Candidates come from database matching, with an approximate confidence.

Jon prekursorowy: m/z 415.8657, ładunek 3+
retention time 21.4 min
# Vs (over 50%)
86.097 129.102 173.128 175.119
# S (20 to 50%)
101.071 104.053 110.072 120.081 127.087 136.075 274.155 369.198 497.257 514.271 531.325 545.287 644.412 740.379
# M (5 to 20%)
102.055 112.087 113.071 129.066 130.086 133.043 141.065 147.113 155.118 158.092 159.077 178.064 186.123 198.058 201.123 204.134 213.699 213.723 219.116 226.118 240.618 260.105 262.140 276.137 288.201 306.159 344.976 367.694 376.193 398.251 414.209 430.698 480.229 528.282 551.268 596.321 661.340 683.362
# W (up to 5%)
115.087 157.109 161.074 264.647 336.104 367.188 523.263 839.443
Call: AGMM[+15.9949]VGSVQGHR
Conf.: 90%
Other candidates: AGM[+15.9949]MVGSVQGHR, 5%
Positional isomers that this scan does not fully resolve.
Molecular formula: C49H84N18O16S2
Precursor error: -0.1 ppm
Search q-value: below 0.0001
Protein match: Cornifelin (DPMN_054668, A0A9D4CQT2)
Location: 12-23
Organism: Dreissena polymorpha
Precursor neutral mass: 1244.575 Da
Residues whose order the peaks leave open: A1-G2, G10-H11
Identified fragments for the first candidate: y1 (175.119), y4 (497.257), y7 (740.379), y3 (369.198), Imm-H (110.072), Imm-M (104.053), a2 (101.071), y4-NH3 (480.229), y1-NH3 (158.092), Imm-R-NH3 (112.087), y5 (596.321), y6 (683.362), b2 (129.066), b3 (260.105), y4-NH3^2 (240.618), y1-H2O (157.109), y8 (839.443), GMM[+15.9949] internal (336.104)

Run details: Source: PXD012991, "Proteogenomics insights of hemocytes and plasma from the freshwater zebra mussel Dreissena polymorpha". Sampled organism(s): Dreissena polymorpha. Peptides were generated by digestion with trypsin. Instrument for these spectra: Q Exactive.